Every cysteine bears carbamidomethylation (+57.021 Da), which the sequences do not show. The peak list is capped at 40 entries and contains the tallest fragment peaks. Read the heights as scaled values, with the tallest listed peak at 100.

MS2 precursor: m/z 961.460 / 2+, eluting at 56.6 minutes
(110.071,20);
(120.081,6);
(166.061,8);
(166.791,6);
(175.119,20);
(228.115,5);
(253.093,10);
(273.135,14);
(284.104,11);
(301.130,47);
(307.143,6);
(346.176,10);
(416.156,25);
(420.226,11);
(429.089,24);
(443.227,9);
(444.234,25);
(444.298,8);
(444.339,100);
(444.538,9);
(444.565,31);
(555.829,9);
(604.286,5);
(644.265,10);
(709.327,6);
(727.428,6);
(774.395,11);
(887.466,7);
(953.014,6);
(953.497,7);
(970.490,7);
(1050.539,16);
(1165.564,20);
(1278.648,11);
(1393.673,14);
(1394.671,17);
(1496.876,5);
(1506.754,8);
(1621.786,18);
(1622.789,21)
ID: YHDLDIDYIGIWNER, probability 99%
Modifications: none
Calculated mass: 1920.9006 Da
Explained intensity: 52%
Protein match: Galactocerebrosidase (GALC, P54803)
Taxon: Homo sapiens
Residues whose order the peaks leave open: Y1-H2, G10-I11, W12-E14
Annotated peaks:
* 110.071 = immonium H
* 175.119 = y1+
* 253.093 = HD internal
* 273.135 = a2+
* 301.130 = b2+
* 416.156 = b3+
* 444.234 = y7++
* 604.286 = y4+
* 644.265 = b5+
* 774.395 = y6+
* 887.466 = y7+
* 1050.539 = y8+
* 1165.564 = y9+
* 1278.648 = y10+
* 1393.673 = y11+
* 1394.671 = y11+ isotope
* 1506.754 = y12+
* 1621.786 = y13+
* 1622.789 = y13+ isotope

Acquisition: In terms of species, the sample is from Homo sapiens. Conditions of this sample: clinical group: histologically normal; time: fetal; material: testis; extract: SDS-PAGE gel protein fractionation; method: gel fractionation, LTQ Orbitrap Velos; fraction: 12. Digested with trypsin. Fragmentation was carried out by HCD.